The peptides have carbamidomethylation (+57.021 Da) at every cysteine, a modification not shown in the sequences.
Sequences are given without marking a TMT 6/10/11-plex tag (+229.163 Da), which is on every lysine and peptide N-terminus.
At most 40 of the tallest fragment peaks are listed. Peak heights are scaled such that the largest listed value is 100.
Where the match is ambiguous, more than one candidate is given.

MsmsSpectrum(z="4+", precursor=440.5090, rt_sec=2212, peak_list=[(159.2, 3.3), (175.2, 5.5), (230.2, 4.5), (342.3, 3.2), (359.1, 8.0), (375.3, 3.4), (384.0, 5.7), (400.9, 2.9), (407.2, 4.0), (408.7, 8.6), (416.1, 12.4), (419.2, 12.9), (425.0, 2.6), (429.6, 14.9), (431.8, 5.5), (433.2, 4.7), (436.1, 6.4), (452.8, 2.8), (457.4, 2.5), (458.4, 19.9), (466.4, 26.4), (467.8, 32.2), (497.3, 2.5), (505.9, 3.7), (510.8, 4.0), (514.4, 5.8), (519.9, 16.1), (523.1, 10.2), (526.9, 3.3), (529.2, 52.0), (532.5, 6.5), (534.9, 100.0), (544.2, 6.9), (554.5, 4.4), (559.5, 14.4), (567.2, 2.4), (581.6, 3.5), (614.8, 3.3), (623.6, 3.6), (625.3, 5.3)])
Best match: RQQWTNKPSR
Confidence: 99%
Close rivals: n/a
PTMs: only the fixed ones
Calculated monoisotopic mass: 1758.0055 Da
Precursor mass error: +0.8 ppm
Cleavages seen: 5 of 9
Organism: Paratrimastix pyriformis
Neutral mass: 1758.007 Da
Labelled peaks: {"imm W": 159.2, "y1": 175.2, "y3 or y4^2": 359.1, "y5^2 or y8^3": 416.1, "y6^2": 466.4, "b7^3": 467.8, "b2": 514.4, "b9^3": 529.2, "y7^2": 559.5, "y8^2": 623.6}

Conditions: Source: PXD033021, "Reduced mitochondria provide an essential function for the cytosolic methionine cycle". Material from Paratrimastix pyriformis was analysed. Sample details: material: cells; tmt channels: differential centrifugation subcellular fractions (LOPIT). Proteolysis: trypsin. Acquired on Orbitrap Fusion with CID. The fragment scans are low resolution (about ±0.5 m/z).